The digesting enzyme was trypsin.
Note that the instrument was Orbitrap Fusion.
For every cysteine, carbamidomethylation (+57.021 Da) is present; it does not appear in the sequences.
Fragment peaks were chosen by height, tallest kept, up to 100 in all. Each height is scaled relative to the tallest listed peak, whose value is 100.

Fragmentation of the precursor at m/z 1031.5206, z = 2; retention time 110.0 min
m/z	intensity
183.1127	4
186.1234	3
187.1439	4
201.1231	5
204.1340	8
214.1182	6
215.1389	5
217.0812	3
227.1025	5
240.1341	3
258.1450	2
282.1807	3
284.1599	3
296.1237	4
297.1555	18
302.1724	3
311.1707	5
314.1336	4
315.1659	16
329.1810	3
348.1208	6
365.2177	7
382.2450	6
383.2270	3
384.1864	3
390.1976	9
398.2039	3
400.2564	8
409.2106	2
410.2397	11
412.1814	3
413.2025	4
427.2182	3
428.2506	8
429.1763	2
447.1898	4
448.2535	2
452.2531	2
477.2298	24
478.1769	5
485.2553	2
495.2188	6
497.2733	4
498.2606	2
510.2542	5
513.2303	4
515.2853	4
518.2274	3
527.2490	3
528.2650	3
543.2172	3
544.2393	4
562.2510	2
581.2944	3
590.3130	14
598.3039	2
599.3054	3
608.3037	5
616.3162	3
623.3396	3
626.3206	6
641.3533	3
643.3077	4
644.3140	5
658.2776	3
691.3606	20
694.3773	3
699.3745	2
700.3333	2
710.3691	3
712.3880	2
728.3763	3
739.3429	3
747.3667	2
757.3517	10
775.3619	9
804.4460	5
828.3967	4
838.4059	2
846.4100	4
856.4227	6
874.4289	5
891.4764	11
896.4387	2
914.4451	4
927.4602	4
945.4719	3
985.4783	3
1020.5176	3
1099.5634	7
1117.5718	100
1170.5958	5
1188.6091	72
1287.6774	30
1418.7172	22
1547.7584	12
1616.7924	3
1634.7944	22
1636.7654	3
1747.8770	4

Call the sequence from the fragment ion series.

A precursor at m/z 1031.5206 with charge 2+ means a neutral mass of 2061.027 Da.

Reading from the C-terminal end, the y series starts at water plus a proton (19.018):
y2 204.1340: +185.1162 = a gap, perhaps G + K
y(n) 390.1976: +186.0636 = a gap, perhaps W, or A + D, or E + G
y(n) 477.2298: +87.0322 = S
y(n) 590.3130: +113.0832 = L/I
y(n) 691.3606: +101.0476 = T
y(n) 804.4460: +113.0854 = L/I
y(n) 891.4764: +87.0304 = S
y(n) 1020.5176: +129.0412 = E
y(n) 1117.5718: +97.0542 = P
y(n) 1188.6091: +71.0373 = A
y(n) 1287.6774: +99.0683 = V
y(n) 1418.7172: +131.0398 = M
y(n) 1547.7584: +129.0412 = E
y(n) 1634.7944: +87.0360 = S
y(n) 1747.8770: +113.0826 = L/I
MH+ minus the last y ion: 314.16 = a gap, perhaps K + W, or Q + W

b series, N-terminal end first, starting from the mass of a proton (1.007):
b(n) 214.1182: +213.1109 = a gap, perhaps G + R, or N + V
b(n) 315.1659: +101.0477 = T
b(n) 428.2506: +113.0847 = L/I
b(n) 515.2853: +87.0347 = S
b(n) 775.3619: +260.0766 = a gap, perhaps E + M
b(n) 874.4289: +99.0670 = V
b(n) 945.4719: +71.0430 = A

These singly charged ions give only part of the sequence: <gap 213.1109>TLSEMVAPESLTLS<gap 186.0636><gap 185.1162>. Any L could be I.

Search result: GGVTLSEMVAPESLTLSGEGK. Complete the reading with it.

GGV weighs 213.111, for the gap of 213.1109.
GE weighs 186.064, for the gap of 186.0636.
GK weighs 185.116, for the gap of 185.1162.
Calculated mass 2061.030 Da; observed 2061.027 Da.

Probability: 99%
Ions assigned: 183.1127 -> int. VT-H2O | 186.1234 -> a3+ | 187.1439 -> int. TL-CO | 201.1231 -> int. VT | 204.1340 -> y2+ | 214.1182 -> b3+ | 215.1389 -> int. TL | 217.0812 -> int. SE | 227.1025 -> int. PE | 240.1341 -> int. GVT-H2O | 258.1450 -> int. GVT | 284.1599 -> int. TLS-H2O | 296.1237 -> int. PES-H2O | 297.1555 -> b4-H2O+ | 302.1724 -> int. TLS | 314.1336 -> int. PES | 315.1659 -> b4+ | 348.1208 -> int. SEM | 390.1976 -> y4+ | 400.2564 -> a5+ | 410.2397 -> b5-H2O+ | 427.2182 -> int. PESL | 428.2506 -> b5+ | 447.1898 -> int. SEMV | 477.2298 -> y5+ | 497.2733 -> b6-H2O+ | 515.2853 -> b6+ | 528.2650 -> int. PESLT | 590.3130 -> y6+ | 641.3533 -> int. PESLTL | 691.3606 -> y7+ | 747.3667 -> a8+ | 757.3517 -> b8-H2O+ | 775.3619 -> b8+ | 804.4460 -> y8+ | 856.4227 -> b9-H2O+ | 874.4289 -> b9+ | 891.4764 -> y9+ | 927.4602 -> b10-H2O+ | 945.4719 -> b10+ | 1020.5176 -> y10+ | 1099.5634 -> y11-H2O+ | 1117.5718 -> y11+ | 1170.5958 -> y12-H2O+ | 1188.6091 -> y12+ | 1287.6774 -> y13+ | 1418.7172 -> y14+ | 1547.7584 -> y15+ | 1616.7924 -> y16-H2O+ | 1634.7944 -> y16+ | 1747.8770 -> y17+